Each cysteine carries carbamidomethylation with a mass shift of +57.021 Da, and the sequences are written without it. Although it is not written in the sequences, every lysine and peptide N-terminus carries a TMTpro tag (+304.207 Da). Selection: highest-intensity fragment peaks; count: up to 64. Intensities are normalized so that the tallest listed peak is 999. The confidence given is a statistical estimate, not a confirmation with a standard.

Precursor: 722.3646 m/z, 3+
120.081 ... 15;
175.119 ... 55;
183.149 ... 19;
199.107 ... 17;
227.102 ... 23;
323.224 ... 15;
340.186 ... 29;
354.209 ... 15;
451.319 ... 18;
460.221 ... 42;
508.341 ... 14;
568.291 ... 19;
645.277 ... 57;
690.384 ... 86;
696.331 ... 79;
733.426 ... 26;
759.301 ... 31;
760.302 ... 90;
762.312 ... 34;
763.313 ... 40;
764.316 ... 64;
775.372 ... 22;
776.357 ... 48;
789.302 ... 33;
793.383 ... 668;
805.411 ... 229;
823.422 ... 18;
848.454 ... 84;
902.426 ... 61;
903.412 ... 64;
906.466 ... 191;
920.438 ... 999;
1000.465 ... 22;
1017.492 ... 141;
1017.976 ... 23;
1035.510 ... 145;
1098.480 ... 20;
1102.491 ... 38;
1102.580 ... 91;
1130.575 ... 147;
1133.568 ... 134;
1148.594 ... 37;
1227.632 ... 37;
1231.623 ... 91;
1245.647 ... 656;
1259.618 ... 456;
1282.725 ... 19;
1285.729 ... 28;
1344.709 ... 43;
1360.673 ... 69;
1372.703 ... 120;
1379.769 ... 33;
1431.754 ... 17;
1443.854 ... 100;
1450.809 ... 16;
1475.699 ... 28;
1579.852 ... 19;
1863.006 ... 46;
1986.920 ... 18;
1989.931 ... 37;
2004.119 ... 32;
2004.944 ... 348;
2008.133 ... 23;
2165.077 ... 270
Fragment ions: 920.438 b6, 793.383 y7, 1245.647 y11, 1259.618 b9, 2165.077 p, 805.411 b5, 906.466 y8, 1130.575 b8, 1035.510 y9, 1017.492 b7, 1372.703 b10, 1102.580 a8, 1231.623 a9, 690.384 b4, 696.331 y6, 1360.673 y12, 903.412 b6-NH3, 902.426 b6-H2O, 175.119 y1, 776.357 y7-NH3, 1344.709 a10, 1148.594 y10, 1227.632 y11-H2O, 340.186 int. PLE, 1475.699 y13, 227.102 int. PE, 775.372 y7-H2O, 1000.465 b7-NH3, 199.107 int. PE-CO, 120.081 immonium F
Candidates, best first:
1) RGGDDDPLELPEGTSFR 0.99
Molecular formula: C86[13C]7H146N24[15N]2O33; Calculated monoisotopic mass: 2164.0721 Da; Protein: Purine-rich element-binding protein gamma (Purg, A6IVT5)

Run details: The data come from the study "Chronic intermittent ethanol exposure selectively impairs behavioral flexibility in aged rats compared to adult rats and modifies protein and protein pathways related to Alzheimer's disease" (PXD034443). The sample originates from Rattus norvegicus. Recorded for this sample: material: hippocampus; time: aged (70 weeks old at start); tmt mix: ethanol gavage and water gavage rats; fraction: 10. The protease used was trypsin. MS/MS acquired on Q Exactive HF.